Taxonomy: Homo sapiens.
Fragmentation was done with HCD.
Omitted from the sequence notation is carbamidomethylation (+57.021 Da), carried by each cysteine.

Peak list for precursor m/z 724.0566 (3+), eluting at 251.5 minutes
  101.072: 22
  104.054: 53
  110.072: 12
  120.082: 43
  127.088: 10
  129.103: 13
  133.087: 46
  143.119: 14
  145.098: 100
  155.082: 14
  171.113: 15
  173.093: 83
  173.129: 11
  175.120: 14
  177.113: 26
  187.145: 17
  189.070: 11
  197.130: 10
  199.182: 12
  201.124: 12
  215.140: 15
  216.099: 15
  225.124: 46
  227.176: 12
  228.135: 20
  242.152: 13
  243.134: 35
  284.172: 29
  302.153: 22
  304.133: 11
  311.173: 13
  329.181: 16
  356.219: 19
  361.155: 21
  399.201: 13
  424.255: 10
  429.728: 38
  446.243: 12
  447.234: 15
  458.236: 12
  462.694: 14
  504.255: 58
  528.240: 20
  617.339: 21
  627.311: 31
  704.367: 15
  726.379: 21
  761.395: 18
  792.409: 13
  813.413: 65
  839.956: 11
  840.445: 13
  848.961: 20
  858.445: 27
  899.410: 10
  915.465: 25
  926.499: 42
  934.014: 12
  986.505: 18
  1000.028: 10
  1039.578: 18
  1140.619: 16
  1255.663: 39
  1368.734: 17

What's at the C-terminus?
Lysine (K).

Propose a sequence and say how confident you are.
TAMGILNTIDTLLSVVEDHK
Reliability: 99%

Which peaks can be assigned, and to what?
- 104.05: M immonium
- 110.07: H immonium
- 129.10: y1-H2O
- 143.12: int GI-CO
- 145.10: a2
- 155.08: b2-H2O
- 171.11: int GI
- 173.09: b2
- 173.13: int LS-CO
- 187.15: int TI-CO
- 189.07: int MG
- 197.13: int TI-H2O
- 199.18: int IL-CO
- 201.12: int LS
- 215.14: int TI
- 216.10: int NT
- 227.18: int IL
- 228.14: int LN
- 284.17: y2
- 302.15: int MGI
- 304.13: b3
- 311.17: int LNT-H2O
- 329.18: int LNT
- 361.16: b4
- 399.20: y3
- 528.24: y4
- 627.31: y5
- 726.38: y6
- 792.41: y14++
- 813.41: y7
- 839.96: y15-H2O++
- 840.45: y15-NH3++
- 848.96: y15++
- 926.50: y8
- 934.01: y17++
- 1039.58: y9
- 1140.62: y10
- 1255.66: y11
- 1368.73: y12

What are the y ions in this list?
y2, y3, y4, y5, y6, y7, y8, y9, y10, y11, y12, y14, y15 and y17.